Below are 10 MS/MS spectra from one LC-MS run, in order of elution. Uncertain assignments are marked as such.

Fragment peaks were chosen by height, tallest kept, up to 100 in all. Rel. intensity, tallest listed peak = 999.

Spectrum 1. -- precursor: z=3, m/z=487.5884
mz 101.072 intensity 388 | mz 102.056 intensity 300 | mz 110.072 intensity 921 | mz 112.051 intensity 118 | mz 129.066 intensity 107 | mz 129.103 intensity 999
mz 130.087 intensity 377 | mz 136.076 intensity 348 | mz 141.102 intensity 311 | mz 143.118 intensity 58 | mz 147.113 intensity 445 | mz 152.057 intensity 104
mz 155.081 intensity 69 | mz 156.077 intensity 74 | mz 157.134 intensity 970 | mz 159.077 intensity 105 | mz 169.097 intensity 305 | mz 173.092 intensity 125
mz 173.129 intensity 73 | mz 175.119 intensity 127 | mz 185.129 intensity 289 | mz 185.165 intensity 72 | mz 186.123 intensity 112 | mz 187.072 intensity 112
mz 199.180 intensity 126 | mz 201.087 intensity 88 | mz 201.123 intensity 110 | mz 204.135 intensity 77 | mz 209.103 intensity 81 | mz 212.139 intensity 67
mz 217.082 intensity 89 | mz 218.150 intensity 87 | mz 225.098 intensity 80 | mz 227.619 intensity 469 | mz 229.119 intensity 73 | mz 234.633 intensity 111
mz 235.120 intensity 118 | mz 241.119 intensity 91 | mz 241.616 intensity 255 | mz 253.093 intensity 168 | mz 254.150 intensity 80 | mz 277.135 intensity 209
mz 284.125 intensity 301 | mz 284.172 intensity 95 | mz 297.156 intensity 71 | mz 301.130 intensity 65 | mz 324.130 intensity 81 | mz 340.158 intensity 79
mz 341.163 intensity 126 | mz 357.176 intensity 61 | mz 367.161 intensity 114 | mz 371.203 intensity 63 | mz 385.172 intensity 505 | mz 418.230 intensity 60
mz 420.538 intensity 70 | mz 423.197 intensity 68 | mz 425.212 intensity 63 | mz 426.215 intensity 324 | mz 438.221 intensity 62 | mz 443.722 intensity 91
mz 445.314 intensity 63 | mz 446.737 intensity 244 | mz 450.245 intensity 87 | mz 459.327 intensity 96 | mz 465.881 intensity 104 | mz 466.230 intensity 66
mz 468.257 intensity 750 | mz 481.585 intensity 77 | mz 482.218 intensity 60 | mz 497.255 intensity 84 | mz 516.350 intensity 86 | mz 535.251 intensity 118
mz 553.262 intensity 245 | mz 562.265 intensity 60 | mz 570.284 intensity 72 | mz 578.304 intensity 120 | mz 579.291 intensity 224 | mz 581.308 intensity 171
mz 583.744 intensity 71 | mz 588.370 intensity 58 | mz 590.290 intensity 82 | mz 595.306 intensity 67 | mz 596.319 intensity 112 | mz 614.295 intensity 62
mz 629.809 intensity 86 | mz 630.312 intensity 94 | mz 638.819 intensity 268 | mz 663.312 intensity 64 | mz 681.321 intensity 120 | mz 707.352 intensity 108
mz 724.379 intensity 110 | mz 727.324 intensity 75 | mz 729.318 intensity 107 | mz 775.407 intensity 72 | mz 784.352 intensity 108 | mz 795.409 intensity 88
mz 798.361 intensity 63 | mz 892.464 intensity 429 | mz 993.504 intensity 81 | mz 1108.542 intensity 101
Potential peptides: no reliable match

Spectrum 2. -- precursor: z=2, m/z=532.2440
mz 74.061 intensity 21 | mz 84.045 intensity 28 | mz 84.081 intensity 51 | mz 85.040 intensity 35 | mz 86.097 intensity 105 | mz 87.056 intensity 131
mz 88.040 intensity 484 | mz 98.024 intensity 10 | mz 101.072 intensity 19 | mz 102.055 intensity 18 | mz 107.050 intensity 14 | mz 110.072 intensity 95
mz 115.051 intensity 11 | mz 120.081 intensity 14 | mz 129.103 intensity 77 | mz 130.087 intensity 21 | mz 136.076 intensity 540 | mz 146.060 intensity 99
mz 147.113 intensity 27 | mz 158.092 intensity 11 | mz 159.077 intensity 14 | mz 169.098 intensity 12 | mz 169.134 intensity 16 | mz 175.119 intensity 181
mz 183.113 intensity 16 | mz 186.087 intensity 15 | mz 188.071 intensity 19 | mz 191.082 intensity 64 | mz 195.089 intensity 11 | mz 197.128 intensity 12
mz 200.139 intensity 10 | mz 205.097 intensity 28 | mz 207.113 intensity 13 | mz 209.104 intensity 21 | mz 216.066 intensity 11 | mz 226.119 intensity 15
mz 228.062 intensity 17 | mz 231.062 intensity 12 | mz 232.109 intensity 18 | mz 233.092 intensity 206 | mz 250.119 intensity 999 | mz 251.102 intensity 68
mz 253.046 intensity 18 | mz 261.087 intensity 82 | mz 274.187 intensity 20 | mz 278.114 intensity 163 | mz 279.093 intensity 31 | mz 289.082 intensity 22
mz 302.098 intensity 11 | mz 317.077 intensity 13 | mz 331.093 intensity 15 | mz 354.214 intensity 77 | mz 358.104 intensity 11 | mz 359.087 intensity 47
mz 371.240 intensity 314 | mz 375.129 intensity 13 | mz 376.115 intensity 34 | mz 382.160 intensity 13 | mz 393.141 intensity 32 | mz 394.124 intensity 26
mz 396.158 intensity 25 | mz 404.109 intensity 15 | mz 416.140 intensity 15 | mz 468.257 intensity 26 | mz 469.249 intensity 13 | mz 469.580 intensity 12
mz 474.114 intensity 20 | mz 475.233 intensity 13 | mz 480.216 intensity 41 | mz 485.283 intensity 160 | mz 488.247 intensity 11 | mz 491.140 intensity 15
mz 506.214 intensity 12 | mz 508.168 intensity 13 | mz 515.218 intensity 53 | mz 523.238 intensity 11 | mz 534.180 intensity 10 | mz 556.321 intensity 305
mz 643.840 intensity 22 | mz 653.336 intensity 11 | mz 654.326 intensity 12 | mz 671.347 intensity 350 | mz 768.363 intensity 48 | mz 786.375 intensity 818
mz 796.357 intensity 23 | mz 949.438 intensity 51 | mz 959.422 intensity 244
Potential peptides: no confident match

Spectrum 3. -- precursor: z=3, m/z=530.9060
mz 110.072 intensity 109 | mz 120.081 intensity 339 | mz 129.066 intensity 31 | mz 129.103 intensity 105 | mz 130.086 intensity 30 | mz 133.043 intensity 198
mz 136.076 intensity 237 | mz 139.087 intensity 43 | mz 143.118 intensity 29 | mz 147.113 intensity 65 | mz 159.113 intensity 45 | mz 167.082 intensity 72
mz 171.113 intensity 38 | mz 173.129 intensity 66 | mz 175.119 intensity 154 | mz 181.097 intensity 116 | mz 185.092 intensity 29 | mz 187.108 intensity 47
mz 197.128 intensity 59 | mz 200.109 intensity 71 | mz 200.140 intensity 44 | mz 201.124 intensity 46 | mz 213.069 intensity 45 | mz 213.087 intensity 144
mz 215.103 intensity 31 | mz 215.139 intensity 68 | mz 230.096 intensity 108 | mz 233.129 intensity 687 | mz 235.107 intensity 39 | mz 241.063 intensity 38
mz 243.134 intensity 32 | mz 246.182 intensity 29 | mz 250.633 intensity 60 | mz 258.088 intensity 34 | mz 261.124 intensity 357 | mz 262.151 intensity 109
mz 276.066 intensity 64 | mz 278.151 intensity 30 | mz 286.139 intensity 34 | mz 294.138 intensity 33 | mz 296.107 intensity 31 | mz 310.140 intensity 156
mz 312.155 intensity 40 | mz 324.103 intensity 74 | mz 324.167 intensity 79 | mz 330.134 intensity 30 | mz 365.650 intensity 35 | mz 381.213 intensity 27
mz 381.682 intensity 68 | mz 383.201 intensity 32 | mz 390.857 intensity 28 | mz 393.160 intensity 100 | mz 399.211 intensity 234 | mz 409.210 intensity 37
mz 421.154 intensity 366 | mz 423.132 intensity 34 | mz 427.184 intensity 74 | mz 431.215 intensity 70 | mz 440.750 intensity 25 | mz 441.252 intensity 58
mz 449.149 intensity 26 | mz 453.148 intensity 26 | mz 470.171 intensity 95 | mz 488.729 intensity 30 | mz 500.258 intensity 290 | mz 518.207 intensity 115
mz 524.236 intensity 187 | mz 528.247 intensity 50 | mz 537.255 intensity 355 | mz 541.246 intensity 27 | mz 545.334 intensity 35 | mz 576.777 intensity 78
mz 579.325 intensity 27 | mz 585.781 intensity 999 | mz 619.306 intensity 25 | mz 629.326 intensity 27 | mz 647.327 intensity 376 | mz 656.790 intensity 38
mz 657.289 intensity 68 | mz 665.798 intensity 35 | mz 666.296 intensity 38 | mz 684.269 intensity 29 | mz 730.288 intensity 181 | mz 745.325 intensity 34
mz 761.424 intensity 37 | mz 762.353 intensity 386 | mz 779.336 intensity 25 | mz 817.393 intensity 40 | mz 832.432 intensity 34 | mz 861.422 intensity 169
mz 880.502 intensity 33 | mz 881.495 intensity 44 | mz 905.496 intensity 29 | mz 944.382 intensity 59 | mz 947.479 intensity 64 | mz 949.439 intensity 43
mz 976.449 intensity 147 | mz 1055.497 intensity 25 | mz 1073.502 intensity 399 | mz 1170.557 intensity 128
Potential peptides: no reliable match

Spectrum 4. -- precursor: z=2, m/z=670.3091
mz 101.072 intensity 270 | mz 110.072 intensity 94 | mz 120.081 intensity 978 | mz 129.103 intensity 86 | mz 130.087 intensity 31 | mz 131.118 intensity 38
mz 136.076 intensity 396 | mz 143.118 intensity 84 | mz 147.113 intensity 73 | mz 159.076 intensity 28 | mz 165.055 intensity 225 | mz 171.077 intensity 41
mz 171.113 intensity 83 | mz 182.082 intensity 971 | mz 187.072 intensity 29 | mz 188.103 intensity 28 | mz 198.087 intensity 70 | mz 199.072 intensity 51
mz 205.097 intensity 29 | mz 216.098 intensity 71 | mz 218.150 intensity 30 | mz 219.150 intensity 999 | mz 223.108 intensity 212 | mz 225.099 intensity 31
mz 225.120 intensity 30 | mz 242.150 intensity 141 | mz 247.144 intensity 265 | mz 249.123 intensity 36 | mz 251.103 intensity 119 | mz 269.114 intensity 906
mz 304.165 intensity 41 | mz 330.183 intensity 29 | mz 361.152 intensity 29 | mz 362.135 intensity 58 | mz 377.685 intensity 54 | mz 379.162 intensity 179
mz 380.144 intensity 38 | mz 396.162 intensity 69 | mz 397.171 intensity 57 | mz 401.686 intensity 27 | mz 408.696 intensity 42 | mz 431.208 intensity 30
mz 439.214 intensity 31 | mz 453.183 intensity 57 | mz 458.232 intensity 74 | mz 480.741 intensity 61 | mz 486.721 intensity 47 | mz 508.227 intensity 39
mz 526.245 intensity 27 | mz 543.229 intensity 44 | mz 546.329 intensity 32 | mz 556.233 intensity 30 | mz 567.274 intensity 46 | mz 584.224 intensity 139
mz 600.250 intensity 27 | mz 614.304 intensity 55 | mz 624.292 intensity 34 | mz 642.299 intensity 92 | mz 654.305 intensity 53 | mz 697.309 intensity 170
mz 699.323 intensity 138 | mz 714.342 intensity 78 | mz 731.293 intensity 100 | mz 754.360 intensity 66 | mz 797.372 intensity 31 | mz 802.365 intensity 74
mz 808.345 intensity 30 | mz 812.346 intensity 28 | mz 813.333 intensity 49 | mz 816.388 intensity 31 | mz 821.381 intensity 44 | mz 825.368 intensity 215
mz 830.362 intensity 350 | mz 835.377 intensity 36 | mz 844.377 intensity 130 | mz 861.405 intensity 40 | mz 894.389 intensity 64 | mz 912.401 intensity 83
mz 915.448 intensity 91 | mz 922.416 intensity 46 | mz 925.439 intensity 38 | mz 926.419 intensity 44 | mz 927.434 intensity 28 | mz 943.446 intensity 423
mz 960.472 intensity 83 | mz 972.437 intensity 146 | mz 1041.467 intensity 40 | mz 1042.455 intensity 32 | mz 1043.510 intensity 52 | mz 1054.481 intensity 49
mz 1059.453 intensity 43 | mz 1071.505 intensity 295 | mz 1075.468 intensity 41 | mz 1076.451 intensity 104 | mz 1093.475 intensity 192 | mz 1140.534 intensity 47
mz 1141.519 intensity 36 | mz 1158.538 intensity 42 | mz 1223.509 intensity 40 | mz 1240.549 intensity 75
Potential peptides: no confident match

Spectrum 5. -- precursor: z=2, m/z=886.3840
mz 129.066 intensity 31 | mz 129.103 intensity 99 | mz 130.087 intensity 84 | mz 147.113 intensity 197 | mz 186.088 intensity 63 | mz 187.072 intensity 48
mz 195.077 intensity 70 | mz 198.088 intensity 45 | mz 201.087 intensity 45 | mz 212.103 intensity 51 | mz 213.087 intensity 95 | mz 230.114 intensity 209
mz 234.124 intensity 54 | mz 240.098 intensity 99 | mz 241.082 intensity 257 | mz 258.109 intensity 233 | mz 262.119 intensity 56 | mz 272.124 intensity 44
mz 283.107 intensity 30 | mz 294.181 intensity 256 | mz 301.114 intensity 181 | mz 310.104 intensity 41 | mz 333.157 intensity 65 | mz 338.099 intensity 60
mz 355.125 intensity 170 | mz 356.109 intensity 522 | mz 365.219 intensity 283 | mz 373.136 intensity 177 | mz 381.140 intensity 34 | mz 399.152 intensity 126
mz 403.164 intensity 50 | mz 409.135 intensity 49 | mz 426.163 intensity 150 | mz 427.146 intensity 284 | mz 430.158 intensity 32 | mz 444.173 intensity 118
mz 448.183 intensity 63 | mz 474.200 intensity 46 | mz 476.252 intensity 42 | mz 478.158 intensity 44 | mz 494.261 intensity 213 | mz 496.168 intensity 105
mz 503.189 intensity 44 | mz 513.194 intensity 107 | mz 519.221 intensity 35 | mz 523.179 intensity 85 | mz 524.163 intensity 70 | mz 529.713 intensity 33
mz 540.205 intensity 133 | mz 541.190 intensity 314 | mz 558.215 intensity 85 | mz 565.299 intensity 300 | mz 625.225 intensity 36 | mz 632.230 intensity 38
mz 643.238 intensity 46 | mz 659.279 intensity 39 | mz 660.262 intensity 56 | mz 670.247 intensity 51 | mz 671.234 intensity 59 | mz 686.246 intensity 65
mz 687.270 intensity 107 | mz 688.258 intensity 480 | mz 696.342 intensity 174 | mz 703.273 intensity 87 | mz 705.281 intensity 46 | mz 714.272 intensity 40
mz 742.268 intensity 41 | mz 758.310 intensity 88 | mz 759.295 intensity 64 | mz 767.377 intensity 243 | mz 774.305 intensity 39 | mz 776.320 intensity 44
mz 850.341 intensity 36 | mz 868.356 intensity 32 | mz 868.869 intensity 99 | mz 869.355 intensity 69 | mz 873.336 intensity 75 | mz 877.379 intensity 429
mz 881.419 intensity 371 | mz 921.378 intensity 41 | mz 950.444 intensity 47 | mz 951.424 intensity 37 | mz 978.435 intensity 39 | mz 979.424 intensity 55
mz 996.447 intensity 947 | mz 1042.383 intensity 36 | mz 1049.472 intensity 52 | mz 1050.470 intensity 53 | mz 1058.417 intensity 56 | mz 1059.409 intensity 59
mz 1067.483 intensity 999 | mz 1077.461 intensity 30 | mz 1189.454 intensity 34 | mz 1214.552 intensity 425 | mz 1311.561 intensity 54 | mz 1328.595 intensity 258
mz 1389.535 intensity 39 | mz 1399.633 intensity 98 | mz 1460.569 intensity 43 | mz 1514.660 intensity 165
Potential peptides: unknown

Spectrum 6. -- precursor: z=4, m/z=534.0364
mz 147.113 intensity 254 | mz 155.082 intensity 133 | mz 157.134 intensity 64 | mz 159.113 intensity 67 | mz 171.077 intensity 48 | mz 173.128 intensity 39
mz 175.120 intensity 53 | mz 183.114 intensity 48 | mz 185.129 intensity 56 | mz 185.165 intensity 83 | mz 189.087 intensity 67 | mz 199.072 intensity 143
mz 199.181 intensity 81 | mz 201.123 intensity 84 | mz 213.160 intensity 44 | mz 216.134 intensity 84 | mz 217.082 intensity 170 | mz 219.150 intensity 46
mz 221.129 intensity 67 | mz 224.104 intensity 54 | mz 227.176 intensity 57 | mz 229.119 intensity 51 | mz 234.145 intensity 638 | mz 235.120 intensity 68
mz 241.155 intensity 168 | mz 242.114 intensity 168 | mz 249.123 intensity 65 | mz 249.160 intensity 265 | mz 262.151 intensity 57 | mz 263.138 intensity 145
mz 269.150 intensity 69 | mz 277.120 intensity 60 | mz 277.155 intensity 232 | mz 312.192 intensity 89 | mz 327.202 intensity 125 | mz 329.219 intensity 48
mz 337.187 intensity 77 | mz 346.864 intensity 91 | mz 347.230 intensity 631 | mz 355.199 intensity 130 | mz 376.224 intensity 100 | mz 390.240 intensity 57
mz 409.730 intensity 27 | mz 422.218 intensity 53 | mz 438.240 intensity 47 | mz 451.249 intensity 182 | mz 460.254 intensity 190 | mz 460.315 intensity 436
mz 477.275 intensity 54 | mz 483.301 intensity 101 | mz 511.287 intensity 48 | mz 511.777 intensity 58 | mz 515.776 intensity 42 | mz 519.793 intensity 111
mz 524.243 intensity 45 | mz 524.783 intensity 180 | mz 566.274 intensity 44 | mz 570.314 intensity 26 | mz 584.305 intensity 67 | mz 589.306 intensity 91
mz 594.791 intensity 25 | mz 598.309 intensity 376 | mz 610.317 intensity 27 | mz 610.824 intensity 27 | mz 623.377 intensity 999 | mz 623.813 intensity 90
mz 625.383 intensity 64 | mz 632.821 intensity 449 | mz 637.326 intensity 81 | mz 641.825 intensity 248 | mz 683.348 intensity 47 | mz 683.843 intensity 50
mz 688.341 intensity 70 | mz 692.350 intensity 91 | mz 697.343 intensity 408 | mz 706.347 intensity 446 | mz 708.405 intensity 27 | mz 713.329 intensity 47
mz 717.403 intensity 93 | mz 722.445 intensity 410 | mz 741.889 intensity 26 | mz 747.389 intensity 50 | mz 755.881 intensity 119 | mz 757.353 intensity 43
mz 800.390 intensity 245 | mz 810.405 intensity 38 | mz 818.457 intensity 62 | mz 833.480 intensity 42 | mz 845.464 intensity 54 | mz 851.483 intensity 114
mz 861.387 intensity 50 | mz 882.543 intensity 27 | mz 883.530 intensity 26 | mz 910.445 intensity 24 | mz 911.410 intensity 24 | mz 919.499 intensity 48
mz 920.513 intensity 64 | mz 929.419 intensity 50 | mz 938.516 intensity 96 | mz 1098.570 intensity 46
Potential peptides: unknown

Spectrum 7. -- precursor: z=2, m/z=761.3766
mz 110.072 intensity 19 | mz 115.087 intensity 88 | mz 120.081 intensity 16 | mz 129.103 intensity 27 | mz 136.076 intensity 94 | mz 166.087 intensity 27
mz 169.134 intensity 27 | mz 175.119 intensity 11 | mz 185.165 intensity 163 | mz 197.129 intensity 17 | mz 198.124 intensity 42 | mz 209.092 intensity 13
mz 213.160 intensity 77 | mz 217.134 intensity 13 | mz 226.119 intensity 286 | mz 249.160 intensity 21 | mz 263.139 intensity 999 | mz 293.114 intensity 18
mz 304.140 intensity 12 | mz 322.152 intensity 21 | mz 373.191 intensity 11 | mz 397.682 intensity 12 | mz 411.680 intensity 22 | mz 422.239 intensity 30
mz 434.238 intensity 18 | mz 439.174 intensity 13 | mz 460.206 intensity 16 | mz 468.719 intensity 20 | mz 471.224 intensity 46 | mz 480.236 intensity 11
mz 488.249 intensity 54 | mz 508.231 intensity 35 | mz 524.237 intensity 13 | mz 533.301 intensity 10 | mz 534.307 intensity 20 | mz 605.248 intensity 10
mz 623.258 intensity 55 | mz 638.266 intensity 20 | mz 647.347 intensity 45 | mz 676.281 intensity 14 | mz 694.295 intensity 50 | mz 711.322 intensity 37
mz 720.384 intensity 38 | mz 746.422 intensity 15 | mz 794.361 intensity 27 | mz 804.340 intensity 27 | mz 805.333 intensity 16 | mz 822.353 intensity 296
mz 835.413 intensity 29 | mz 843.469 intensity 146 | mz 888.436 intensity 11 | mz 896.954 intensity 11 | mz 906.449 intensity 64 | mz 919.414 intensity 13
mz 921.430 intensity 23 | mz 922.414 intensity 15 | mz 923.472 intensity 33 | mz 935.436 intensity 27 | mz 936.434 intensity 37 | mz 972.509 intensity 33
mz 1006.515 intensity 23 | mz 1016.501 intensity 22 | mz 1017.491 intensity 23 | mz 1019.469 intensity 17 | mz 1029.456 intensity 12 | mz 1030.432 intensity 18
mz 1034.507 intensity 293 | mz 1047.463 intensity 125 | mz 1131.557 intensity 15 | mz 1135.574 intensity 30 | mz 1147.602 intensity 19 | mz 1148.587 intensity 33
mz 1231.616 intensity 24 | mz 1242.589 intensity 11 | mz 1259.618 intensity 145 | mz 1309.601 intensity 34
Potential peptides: no reliable match

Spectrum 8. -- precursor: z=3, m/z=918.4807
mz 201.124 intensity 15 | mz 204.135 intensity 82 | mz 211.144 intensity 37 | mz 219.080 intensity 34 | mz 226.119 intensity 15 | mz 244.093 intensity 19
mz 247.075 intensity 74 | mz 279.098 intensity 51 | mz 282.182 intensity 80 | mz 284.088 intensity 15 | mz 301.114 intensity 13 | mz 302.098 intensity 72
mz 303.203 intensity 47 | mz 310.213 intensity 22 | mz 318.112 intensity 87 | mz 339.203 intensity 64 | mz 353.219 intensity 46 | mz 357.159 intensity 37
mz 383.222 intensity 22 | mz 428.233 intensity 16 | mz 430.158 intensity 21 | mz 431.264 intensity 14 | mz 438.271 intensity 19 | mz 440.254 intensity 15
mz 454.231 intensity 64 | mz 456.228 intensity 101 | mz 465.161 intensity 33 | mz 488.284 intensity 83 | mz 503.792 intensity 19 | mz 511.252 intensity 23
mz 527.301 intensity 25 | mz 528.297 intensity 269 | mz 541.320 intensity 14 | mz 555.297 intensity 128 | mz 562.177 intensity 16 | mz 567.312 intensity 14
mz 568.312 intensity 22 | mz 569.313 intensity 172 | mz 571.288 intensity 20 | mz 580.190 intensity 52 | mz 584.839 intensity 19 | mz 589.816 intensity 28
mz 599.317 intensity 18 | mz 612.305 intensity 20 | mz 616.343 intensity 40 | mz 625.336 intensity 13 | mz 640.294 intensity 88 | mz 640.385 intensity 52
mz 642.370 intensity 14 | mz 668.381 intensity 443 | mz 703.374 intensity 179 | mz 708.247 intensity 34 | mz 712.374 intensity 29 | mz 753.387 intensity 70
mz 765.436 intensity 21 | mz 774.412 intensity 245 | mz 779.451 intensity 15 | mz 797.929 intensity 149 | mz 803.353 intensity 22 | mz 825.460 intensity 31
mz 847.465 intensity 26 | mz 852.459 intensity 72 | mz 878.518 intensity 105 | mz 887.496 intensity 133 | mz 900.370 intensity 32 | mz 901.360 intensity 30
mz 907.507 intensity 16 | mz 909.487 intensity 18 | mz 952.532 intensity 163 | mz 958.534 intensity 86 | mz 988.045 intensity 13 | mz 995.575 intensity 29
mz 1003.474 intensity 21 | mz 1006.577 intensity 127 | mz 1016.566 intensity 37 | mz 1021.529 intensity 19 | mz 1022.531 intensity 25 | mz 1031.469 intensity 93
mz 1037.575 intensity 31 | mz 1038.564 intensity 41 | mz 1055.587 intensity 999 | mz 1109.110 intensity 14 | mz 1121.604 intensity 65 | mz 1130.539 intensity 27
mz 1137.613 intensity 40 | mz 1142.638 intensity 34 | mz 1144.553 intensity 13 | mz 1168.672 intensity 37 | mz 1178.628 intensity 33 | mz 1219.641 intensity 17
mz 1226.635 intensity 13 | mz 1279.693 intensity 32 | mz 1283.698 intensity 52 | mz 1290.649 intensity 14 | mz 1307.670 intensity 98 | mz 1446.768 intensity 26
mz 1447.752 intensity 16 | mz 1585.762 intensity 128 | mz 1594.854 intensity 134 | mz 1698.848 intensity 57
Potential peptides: not identified

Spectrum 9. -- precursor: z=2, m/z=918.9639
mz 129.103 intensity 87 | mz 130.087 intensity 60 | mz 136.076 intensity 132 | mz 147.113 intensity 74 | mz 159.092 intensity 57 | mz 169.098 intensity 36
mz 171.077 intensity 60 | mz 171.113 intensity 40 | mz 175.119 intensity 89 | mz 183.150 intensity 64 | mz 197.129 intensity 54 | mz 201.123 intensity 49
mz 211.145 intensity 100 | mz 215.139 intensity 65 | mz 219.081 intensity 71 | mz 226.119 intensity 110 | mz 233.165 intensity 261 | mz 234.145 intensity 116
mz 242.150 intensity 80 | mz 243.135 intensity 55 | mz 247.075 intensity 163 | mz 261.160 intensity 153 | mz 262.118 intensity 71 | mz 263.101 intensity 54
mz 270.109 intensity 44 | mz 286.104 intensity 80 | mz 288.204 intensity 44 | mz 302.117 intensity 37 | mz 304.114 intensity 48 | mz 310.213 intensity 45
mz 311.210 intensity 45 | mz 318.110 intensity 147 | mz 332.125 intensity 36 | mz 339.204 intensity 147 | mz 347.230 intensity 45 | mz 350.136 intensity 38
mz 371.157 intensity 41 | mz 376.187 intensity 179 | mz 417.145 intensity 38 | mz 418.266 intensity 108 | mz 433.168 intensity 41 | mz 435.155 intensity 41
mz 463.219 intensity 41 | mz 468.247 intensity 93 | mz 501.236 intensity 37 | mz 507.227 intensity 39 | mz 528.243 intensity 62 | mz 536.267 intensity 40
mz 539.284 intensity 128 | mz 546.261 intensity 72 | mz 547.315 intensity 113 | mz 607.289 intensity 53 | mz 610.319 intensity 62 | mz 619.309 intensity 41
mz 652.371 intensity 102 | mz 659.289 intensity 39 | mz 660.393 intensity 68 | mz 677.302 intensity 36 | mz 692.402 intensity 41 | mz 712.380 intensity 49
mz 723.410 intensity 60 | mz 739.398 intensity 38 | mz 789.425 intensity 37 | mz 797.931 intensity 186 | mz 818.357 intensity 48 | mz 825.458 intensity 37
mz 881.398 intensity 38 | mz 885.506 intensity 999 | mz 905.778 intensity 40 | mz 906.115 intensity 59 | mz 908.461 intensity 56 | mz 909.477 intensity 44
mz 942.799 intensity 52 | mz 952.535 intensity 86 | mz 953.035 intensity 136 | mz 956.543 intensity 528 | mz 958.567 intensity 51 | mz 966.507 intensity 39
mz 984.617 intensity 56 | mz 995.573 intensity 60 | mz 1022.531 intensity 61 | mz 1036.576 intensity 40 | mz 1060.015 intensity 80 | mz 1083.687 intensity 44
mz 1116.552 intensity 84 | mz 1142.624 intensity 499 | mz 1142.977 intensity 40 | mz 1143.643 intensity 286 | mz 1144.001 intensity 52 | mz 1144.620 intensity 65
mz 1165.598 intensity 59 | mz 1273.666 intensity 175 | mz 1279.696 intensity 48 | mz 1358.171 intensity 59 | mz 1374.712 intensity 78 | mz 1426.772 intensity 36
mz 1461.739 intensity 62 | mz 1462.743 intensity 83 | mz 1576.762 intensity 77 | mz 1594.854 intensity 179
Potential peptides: no confident match

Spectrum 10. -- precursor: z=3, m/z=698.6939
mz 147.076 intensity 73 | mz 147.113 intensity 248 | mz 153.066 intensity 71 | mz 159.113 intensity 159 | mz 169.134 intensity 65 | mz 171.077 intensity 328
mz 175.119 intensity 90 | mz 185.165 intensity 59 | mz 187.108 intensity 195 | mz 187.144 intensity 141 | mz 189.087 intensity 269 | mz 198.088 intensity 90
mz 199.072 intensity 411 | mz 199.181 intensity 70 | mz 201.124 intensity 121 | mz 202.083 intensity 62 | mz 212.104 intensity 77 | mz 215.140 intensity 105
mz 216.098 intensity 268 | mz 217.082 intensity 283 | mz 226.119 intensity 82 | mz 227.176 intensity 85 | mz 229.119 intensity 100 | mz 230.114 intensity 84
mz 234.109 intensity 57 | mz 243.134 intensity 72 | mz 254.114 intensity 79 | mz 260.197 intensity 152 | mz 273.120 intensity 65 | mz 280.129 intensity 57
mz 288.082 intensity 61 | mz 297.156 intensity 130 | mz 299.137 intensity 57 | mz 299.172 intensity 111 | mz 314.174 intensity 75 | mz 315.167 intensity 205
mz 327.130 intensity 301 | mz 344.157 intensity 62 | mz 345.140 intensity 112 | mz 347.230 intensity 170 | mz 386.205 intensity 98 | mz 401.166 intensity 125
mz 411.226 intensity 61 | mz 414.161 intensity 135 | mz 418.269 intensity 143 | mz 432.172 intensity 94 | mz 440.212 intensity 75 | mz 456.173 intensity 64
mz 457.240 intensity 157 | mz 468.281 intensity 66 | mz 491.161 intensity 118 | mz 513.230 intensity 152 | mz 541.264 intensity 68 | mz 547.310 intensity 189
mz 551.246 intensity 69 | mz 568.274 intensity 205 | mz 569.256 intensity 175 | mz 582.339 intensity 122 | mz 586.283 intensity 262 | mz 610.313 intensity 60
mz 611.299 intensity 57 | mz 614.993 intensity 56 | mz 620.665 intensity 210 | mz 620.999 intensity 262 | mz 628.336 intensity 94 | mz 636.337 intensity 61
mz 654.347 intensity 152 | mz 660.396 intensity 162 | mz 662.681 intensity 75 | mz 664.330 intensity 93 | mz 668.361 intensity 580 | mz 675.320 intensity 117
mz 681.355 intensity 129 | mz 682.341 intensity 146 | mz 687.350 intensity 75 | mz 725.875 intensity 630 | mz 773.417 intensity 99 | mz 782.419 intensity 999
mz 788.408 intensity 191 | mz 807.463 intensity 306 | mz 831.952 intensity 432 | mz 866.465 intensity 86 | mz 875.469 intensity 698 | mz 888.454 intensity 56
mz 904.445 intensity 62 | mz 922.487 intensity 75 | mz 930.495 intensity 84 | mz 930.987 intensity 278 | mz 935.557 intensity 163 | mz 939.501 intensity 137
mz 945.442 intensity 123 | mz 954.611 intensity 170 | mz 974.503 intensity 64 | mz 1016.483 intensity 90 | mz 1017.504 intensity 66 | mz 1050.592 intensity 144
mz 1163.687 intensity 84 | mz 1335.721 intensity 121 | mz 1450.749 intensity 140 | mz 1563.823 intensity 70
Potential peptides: not identified

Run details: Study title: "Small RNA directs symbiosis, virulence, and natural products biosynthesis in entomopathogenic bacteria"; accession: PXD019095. The sample material stems from Photorhabdus laumondii. Enzyme used for proteolysis: trypsin. Instrument | Q Exactive.